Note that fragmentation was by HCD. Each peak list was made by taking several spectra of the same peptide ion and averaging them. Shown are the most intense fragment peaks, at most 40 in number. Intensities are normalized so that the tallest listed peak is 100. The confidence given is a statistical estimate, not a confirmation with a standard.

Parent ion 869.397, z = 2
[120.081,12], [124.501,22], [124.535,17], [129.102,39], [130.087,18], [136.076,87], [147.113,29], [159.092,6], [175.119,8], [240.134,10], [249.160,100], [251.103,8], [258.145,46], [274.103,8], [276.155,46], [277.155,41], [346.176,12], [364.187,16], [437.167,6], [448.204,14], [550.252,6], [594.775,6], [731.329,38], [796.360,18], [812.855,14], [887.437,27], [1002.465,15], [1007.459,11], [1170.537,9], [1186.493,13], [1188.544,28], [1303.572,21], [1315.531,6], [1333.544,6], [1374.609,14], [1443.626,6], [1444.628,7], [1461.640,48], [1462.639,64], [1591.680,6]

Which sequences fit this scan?
LYSADWDRPWGDEK (very strong)

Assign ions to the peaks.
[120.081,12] unassigned, [124.501,22] unassigned, [124.535,17] unassigned, [129.102,39] y1-H2O, [130.087,18] y1-NH3, [136.076,87] Y immonium, [147.113,29] y1, [159.092,6] W immonium, [175.119,8] unassigned, [240.134,10] unassigned, [249.160,100] a2, [251.103,8] int(YS), [258.145,46] y2-H2O, [274.103,8] int(SAD), [276.155,46] y2, [277.155,41] b2, [346.176,12] b3-H2O, [364.187,16] b3, [437.167,6] int(YSAD), [448.204,14] y4, [550.252,6] b5, [594.775,6] y9^2+, [731.329,38] unassigned, [796.360,18] unassigned, [812.855,14] y13^2+, [887.437,27] y7, [1002.465,15] y8, [1007.459,11] b8, [1170.537,9] y9-H2O, [1186.493,13] unassigned, [1188.544,28] y9, [1303.572,21] y10, [1315.531,6] unassigned, [1333.544,6] unassigned, [1374.609,14] y11, [1443.626,6] y12-H2O, [1444.628,7] b12-H2O, [1461.640,48] y12, [1462.639,64] b12, [1591.680,6] b13